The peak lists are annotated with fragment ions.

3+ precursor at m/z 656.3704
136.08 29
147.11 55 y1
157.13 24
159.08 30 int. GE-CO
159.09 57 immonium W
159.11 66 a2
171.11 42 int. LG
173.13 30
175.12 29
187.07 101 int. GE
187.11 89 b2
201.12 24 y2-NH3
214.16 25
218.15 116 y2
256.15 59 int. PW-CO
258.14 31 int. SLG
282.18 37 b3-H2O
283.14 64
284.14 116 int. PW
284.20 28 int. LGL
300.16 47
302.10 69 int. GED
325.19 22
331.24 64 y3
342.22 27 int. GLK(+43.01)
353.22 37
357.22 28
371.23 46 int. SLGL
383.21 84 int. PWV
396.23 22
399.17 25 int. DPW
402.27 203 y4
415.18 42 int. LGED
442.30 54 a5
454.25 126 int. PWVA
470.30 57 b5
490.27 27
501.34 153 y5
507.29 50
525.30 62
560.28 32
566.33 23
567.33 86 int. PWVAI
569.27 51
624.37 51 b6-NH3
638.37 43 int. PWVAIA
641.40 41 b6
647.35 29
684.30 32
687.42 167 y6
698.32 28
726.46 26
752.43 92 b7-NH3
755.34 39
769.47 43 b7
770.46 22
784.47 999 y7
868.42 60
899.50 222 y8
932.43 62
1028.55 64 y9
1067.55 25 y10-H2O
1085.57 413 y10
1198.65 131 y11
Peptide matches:
* VSLGLK(+43.01)QLGEDPWVAIAK - 0.90
Modified residues: carbamylation on K6 | Calculated monoisotopic mass: 1966.0888 Da | Precursor error: +0.3 ppm | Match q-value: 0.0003 | Source protein: 30S ribosomal protein S1 (rpsA, A0A144M1H7) | Protein positions: 255-272 | Order taken from the database: V1-S2, L3-L5

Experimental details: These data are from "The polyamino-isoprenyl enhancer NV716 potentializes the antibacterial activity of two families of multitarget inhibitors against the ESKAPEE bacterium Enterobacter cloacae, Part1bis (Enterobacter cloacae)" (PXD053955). The sample was prepared from Enterobacter cloacae. Sample conditions: strain: ATCC 23355; material: cell lysate; extract: streptavidin enrichment of click-labelled proteins. Proteins were proteolysed with trypsin. Analysis was carried out on Q Exactive Plus. Processing: isotope clusters collapsed and converted to charge 1; other peaks left as measured.